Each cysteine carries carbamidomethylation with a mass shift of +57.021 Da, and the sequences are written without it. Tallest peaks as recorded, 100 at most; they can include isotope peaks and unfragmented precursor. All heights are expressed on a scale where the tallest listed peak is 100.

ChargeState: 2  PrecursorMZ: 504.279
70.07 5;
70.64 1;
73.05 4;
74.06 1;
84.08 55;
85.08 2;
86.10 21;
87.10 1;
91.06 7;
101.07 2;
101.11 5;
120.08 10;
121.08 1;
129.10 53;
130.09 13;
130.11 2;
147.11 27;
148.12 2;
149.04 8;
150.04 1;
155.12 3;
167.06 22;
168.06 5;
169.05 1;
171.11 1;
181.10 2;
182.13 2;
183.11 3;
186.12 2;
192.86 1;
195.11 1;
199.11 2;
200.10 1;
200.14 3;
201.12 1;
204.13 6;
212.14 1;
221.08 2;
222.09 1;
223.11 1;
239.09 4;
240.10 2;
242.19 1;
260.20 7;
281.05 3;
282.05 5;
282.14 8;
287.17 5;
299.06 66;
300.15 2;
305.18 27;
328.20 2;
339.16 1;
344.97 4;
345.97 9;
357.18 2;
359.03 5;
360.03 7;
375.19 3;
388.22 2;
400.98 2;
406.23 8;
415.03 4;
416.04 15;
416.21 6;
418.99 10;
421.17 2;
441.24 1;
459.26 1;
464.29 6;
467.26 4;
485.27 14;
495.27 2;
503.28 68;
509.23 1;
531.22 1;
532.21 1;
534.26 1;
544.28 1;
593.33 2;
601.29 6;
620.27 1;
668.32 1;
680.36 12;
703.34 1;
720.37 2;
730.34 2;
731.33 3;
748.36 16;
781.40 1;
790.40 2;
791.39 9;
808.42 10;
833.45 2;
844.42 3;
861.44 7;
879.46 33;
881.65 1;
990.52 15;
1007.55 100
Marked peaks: 84.08 -> imm(K-NH3), 85.08 -> imm(K-NH3) isotope, 86.10 -> imm(L/I), 87.10 -> imm(L/I) isotope, 101.07 -> imm(Q), 101.11 -> a1, 120.08 -> imm(F), 121.08 -> imm(F) isotope, 129.10 -> y1-H2O, 130.09 -> y1-NH3, 130.11 -> y1-H2O isotope, 147.11 -> y1, 148.12 -> y1 isotope, 182.13 -> b2-H2O, 183.11 -> b2-NH3, 200.14 -> b2, 242.19 -> y2-H2O, 260.20 -> y2, 328.20 -> b3, 421.17 -> int. SEGF, 464.29 -> y4, 495.27 -> prec-H2O^2, 544.28 -> b5, 593.33 -> y5, 601.29 -> b6, 680.36 -> y6, 720.37 -> a7, 731.33 -> b7-NH3, 748.36 -> b7, 790.40 -> y7-H2O, 791.39 -> y7-NH3, 808.42 -> y7, 833.45 -> a8, 844.42 -> b8-NH3, 861.44 -> b8, 879.46 -> y8, 1007.55 -> prec
Top hit: KAQSEGFIK 99%
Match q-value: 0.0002
From protein: Large ribosomal subunit protein bL28 (rpmB, A5F9Z1)
Taxon: Flavobacterium johnsoniae
Precursor neutral mass: 1006.543 Da
Order not shown by the fragments: none

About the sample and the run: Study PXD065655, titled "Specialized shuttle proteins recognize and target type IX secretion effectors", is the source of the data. organism=Flavobacterium johnsoniae. Sample conditions: strain: CJ1827 (streptomycin-resistant derivative of ATCC 17061); material: cell lysate; medium: Casitone Yeast Extract (CYE); extract: anti-GFP co-immunoprecipitation after DSSO cross-linking. The protease used was trypsin. Measurements were performed with Q Exactive Plus as the instrument. Fragments with a clear isotope pattern were recalculated as singly charged ions.